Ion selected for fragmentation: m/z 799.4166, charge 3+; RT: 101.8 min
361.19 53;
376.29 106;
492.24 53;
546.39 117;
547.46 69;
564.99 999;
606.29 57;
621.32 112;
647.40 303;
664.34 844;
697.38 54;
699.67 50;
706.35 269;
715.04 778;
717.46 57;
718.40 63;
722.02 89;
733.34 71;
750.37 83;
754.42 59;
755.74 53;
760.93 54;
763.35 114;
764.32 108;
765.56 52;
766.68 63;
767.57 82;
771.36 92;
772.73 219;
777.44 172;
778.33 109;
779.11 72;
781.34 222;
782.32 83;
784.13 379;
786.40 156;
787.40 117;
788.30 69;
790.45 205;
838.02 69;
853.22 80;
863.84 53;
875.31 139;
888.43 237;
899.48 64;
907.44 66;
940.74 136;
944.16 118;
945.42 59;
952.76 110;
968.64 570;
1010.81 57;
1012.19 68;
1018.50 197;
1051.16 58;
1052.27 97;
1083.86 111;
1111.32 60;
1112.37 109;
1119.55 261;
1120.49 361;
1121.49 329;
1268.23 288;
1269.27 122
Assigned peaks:
376.29 y1 +K(tmt)
647.40 y4 +PSS
564.99 y8^2+
715.04 y11^2+ +QGD
772.73 y12^2+ +D
838.02 y13^2+ +M
888.43 y14^2+ +T
1018.50 y16^2+ +ME
361.19 b1 +(tmt)-M
492.24 b2 +M
621.32 b3 +E
853.22 b5 +TM
968.64 b6 +D
875.31 b13^2+
786.40 y5-NH3
899.48 y6-NH3
944.16 y15-H2O^2+
Hits:
1) (tmt)-MMETMDQGDVIIRPSSK(tmt) 0.99
PTMs: a TMT 6/10/11-plex tag on the N-terminus and a TMT 6/10/11-plex tag on K17
Calculated mass: 2395.2315 Da
Matched intensity: 40%
From protein: Transcription elongation factor SPT6 (SUPT6H, Q7KZ85)
Residues: 1346-1362
Organism: Homo sapiens
Neutral mass: 2395.228 Da
Order not fixed by the main ion series: Q7-D9, V10-R13, P14-S16

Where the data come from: The sample comes from Homo sapiens. Sample details: run type: fraction series; material: hiPSC-derived pancreatic endocrine cells and adult pancreatic islets (mixed in TMT pool); extract: basic pH reversed-phase peptide fraction. Protein cleavage by trypsin. MS instrument: Orbitrap Fusion | fragmentation: CID. Fragment tolerance: 0.5 m/z.